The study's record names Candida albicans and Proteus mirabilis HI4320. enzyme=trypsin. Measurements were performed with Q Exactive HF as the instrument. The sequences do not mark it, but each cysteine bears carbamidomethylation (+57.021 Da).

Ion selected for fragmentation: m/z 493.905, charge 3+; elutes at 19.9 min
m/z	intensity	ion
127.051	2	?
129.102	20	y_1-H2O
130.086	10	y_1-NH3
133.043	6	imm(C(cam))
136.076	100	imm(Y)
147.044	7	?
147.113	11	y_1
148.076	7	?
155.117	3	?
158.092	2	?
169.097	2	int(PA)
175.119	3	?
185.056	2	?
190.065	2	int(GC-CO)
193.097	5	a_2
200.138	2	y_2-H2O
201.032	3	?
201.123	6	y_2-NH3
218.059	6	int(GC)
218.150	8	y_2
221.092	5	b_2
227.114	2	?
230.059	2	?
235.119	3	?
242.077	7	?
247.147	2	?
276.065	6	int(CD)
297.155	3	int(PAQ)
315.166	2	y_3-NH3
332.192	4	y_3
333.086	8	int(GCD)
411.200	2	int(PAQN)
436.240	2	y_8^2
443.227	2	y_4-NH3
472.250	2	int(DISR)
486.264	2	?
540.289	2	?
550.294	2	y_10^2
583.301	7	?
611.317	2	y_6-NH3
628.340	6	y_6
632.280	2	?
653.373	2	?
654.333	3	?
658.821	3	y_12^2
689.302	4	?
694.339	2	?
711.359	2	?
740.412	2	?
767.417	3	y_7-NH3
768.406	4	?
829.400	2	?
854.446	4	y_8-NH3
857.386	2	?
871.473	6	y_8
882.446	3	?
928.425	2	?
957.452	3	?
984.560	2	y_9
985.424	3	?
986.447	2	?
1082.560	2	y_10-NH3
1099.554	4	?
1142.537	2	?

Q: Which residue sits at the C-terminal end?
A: Residue: lysine (K).

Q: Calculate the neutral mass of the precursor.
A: Result 1478.693 Da; calc: (m/z − 1.00728) × 3.

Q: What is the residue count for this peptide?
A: The peptide is 13 residues long.

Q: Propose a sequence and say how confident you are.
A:
1. YGCDISRPAQNAK (prob. 99%)

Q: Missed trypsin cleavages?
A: It has none.

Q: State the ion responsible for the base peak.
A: m/z 136.076 is imm(Y): the immonium ion of tyrosine.

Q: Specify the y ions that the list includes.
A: y1, y2, y3, y6, y8, y9, y10 and y12.